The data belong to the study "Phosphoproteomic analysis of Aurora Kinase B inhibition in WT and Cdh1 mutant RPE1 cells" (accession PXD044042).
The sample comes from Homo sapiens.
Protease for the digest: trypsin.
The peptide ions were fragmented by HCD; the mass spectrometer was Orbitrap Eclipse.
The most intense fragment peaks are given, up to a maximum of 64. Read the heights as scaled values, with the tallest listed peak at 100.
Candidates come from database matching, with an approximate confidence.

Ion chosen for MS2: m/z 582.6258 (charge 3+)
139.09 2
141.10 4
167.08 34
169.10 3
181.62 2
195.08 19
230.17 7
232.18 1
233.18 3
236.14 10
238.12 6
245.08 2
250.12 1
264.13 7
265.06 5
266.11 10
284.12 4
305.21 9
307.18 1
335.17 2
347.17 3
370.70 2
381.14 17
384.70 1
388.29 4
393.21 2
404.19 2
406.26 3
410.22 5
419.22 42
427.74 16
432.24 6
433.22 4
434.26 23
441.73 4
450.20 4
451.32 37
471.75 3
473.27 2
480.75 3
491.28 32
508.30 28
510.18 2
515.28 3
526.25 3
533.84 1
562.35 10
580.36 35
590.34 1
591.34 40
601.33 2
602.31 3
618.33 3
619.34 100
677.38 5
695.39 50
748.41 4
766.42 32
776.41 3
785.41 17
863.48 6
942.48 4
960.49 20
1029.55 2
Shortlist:
- (tmtpro)-EGQPS(ph)PADEK(tmtpro), 99%
Modified residues: a TMTpro tag on the N-terminus, phosphorylation on S5 and a TMTpro tag on K10
Mass error: +1.5 ppm
Share of listed intensity explained: 61%
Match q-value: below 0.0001
Protein's organism: Homo sapiens
Order taken from the database: P4-S5
Ion assignments:
- y1+, 451.32
- y2+, 580.36
- y3+, 695.39
- y4+, 766.42
- y5+, 863.48
- y5++, 432.24
- b1+, 434.26
- b2+, 491.28
- b3+, 619.34
- y2-H2O+, 562.35
- y3-H2O+, 677.38
- y4-H2O+, 748.41
- y7-H3PO4+, 1029.55
- y7-H3PO4++, 515.28
- b2-H2O+, 473.27
- b3-H2O+, 601.33
- b3-NH3+, 602.31
- b5-H3PO4+, 785.41
- a1+, 406.26
- a3+, 591.34
- internal-PA-CO, 141.10
- internal-PA, 169.10
- internal-DE, 245.08
- internal-PS(ph), 265.06
- internal-PAD, 284.12
- tag ion, 305.21